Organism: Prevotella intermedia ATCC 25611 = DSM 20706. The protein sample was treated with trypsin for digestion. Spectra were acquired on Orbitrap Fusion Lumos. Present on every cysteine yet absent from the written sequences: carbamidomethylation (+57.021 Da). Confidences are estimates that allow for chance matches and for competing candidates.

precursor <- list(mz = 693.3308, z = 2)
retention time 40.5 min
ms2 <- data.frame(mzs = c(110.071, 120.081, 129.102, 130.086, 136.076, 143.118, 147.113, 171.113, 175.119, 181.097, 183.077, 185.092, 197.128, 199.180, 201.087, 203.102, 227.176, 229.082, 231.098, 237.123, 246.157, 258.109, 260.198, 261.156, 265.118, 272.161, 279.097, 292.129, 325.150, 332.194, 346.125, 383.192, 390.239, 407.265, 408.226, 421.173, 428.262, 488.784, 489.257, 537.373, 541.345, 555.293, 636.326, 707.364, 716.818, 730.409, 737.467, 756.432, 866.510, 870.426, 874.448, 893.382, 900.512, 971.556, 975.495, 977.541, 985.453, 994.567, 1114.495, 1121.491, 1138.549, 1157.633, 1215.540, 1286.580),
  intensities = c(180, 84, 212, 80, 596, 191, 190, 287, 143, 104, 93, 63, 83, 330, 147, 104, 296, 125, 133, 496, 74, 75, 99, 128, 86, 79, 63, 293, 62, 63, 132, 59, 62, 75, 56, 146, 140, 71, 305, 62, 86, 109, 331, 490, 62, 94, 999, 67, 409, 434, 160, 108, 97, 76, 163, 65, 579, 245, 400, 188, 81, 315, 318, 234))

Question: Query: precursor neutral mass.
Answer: 1384.647 Da, obtained as 2 × (m/z − 1.00728).

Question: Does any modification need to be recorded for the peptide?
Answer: Modifications to report: none.

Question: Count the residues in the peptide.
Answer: Number of residues: 12.

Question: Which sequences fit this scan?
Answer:
- VATEDYAFGWAR - 0.99

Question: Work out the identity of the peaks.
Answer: 120.081 is imm F, 136.076 is imm Y, 143.118 is a2, 171.113 is b2, 175.119 is y1, 246.157 is y2, 272.161 is b3, 346.125 is int TED, 383.192 is b4-18, 489.257 is y4, 636.326 is y5, 707.364 is y6, 870.426 is y7, 985.453 is y8, 1114.495 is y9, 1215.540 is y10, 1286.580 is y11

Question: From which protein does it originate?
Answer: Zinc ribbon domain-containing protein (PIOMA14_I_0636, A0A0S3UI24), residues 158 to 169; number of other genes with the same peptide: 12.

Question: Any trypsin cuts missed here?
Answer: Missed sites: 0.

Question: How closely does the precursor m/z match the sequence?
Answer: By calculation the m/z is 693.3279, which means an error of +4.2 ppm.

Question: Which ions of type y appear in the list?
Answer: y1, y2, y4, y5, y6, y7, y8, y9, y10 and y11.